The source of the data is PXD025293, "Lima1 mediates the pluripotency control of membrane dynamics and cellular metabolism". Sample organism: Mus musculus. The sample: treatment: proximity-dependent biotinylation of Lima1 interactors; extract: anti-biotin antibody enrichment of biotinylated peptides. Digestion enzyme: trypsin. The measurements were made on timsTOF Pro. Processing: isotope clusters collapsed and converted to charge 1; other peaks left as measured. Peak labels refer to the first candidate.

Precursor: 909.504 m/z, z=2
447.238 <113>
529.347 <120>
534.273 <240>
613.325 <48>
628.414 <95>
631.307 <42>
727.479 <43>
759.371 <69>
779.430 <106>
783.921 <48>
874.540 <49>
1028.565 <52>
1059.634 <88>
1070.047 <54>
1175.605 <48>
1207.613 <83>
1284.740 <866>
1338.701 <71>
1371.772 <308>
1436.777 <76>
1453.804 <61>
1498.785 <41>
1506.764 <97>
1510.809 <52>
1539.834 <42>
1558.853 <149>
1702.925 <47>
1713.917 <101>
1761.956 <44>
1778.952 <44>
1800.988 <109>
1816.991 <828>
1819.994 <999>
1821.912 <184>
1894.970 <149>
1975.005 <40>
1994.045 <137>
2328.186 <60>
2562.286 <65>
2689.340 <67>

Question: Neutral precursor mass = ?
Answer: 1816.993 Da, obtained as 2 × (m/z − 1.00728).

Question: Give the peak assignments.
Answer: 529.35 y(5) | 628.41 y(6) +V | 727.48 y(7) +V | 874.54 y(8) +F | 1059.63 y(10) +GQ | 1284.74 y(12) +PQ | 1371.77 y(13) +S | 779.43 y(14)++ +W | 447.24 b(3) +IFW | 534.27 b(4) +S | 759.37 b(6) +PQ | 1539.83 y(14)-H2O

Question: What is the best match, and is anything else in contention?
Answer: IFWSPQGQFVVLAGLR
Confidence in the match: high, 99%

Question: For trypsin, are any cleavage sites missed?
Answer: None.

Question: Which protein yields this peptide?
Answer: Eukaryotic translation initiation factor 3 subunit B (Eif3b, Q8JZQ9), residues 603 to 618.

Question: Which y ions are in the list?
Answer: y5, y6, y7, y8, y10, y12, y13 and y14.